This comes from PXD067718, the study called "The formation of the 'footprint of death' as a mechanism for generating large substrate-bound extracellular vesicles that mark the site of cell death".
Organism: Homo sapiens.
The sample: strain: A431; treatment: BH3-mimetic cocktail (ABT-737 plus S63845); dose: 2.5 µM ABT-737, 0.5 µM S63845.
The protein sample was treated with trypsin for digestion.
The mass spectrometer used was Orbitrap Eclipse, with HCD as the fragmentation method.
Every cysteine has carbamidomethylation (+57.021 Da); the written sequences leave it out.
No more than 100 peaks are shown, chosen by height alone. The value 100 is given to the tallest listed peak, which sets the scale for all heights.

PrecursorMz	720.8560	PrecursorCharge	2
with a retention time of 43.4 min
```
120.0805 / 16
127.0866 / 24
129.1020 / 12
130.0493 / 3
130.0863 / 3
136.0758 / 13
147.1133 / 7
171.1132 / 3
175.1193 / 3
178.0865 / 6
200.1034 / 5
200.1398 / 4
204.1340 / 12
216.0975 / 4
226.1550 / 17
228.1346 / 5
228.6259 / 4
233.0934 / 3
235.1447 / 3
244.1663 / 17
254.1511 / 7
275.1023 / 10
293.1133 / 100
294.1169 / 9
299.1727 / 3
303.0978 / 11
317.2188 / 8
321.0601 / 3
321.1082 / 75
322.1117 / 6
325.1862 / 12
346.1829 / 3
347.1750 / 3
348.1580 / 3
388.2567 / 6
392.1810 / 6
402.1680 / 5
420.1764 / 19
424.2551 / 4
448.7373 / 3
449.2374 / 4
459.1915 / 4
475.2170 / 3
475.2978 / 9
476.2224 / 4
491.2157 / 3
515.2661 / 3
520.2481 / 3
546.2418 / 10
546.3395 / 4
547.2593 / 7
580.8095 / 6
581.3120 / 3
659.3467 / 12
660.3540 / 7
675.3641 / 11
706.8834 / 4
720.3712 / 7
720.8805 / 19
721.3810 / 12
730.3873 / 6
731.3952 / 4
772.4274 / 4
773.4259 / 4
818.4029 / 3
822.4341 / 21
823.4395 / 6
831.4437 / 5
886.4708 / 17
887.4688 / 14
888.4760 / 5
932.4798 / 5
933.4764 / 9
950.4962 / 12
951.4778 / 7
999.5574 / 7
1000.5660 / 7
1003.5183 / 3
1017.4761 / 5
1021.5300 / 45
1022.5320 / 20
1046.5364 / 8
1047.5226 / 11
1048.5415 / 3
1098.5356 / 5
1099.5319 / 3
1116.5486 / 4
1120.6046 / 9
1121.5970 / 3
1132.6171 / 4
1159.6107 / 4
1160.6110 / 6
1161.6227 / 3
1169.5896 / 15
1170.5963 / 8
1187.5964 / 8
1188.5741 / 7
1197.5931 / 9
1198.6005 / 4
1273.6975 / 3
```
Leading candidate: [Acetyl]-DYVAQFEASALGK (65%)
Measured neutral mass: 1439.697 Da
Peaks accounted for: 147.1133 (y1); 204.1340 (y2); 317.2188 (y3); 388.2567 (y4); 675.3641 (y7); 822.4341 (y8); 950.4962 (y9); 1021.5300 (y10); 1120.6046 (y11); 321.1082 (b2); 420.1764 (b3); 491.2157 (b4); 129.1020 (y1-H2O); 130.0863 (y1-NH3); 932.4798 (y9-H2O); 933.4764 (y9-NH3); 1003.5183 (y10-H2O); 303.0978 (b2-H2O); 402.1680 (b3-H2O); 130.0493 (a1); 293.1133 (a2); 392.1810 (a3); 171.1132 (VA internal); 200.1034 (AQ internal); 299.1727 (VAQ internal); 348.1580 (FEA internal); 120.0805 (immonium F); 136.0758 (immonium Y); 294.1169 (a2 iso1); 322.1117 (b2 iso1); 823.4395 (y8 iso1); 1022.5320 (y10 iso1)